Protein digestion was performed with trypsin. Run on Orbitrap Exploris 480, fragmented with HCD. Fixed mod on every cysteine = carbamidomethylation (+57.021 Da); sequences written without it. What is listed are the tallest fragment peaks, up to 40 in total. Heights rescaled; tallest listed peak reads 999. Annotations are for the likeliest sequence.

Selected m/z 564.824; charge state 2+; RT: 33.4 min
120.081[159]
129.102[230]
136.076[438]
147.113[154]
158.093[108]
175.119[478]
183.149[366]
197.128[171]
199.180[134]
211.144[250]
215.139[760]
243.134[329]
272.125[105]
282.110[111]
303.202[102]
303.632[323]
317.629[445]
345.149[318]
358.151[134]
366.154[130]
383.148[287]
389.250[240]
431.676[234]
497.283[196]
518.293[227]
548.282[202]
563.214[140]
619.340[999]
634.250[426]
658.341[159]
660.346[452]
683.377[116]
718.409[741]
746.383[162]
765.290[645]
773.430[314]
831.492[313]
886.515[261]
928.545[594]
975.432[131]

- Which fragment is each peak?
  147.113 y1 +K, 303.202 y3 +VG, 497.283 y5 +GH, 660.346 y6 +Y, 773.430 y7 +L, 886.515 y8 +L, 243.134 b2 +EI, 129.102 y1-H2O, 215.139 a2, 358.151 int. YGH, 136.076 imm(Y)

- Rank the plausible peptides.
  1. EILLYGHVGK: 99%

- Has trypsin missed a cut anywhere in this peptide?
  No, none.

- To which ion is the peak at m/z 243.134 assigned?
  m/z 243.134 is identified as b2, representing the first 2 residues (EI), charge 1+.

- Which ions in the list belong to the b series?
  b2.

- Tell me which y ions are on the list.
  y1, y3, y5, y6, y7 and y8.